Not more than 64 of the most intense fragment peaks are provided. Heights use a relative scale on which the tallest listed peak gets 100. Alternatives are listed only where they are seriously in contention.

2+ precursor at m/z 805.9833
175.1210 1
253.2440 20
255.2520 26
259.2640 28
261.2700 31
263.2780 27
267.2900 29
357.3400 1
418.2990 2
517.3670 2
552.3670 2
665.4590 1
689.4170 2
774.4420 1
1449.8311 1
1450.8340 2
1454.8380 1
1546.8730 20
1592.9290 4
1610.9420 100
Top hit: [TMTpro]-LVGDEQLTK[TMTpro], probability 90%
Mods: a TMTpro tag on the N-terminus and a TMTpro tag on K9; Formula: C59[13C]14H125N13[15N]4O22; Precursor mass error: -1.0 ppm; Bonds covered: 5 of 8; Measured neutral mass: 1609.952 Da
Peak identities:
mz,ion
552.37,y2
665.46,y3
418.30,b1
517.37,b2
689.42,b4

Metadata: The sample analysed here came from Cricetulus griseus. Conditions of this sample: run type: fraction series; strain: CHO-K1 GS; material: cells; extract: tryptic peptides, high pH reversed-phase fraction; fraction: fraction 2. Digestion protease: trypsin. Instrument for these spectra: timsTOF Pro.